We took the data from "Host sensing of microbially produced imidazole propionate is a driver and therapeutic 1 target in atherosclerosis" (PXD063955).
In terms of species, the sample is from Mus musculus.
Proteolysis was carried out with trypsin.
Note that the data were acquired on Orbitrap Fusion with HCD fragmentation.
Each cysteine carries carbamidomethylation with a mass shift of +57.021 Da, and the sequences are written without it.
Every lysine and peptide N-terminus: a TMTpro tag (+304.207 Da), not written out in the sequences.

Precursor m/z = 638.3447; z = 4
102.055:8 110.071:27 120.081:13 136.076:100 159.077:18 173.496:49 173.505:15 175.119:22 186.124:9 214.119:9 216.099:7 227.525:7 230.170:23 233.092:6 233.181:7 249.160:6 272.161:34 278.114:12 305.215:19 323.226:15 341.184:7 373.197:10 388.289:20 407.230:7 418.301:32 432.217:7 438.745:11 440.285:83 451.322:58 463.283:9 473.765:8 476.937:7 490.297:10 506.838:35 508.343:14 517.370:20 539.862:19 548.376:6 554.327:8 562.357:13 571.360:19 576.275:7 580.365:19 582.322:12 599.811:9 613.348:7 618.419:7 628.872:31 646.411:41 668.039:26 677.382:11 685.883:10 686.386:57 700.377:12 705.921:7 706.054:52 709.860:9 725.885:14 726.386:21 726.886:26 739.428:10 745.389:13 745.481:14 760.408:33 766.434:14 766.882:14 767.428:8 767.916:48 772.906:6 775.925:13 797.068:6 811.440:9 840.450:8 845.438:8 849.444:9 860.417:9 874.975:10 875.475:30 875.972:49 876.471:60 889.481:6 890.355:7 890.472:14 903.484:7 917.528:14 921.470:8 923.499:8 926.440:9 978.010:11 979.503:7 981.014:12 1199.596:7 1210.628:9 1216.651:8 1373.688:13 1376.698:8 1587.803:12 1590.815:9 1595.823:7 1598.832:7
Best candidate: TGLYNYYDDEKEK
How sure: 0.99
Competing matches: n/a
Mods: only the fixed ones
Formula: C97[13C]21H179N19[15N]6O36
Explained intensity: 26%
Backbone bonds with an ion: 10 of 12
From protein: Serpin H1 (Serpinh1, P19324)
Protein's organism: Mus musculus
Labelled peaks: {"imm E": 102.06, "imm Y": 136.08, "intact tag": 305.22, "y1": 451.32, "b2": 463.28, "y3^2": 506.84, "a3": 548.38, "y2-H2O": 562.36, "y4^2": 571.36, "y2": 580.37, "y5^2": 628.87, "y6-H2O^2": 677.38, "y6^2": 686.39, "b4": 739.43, "y7^2": 767.92, "y8-H2O^2": 840.45, "y8^2": 849.44}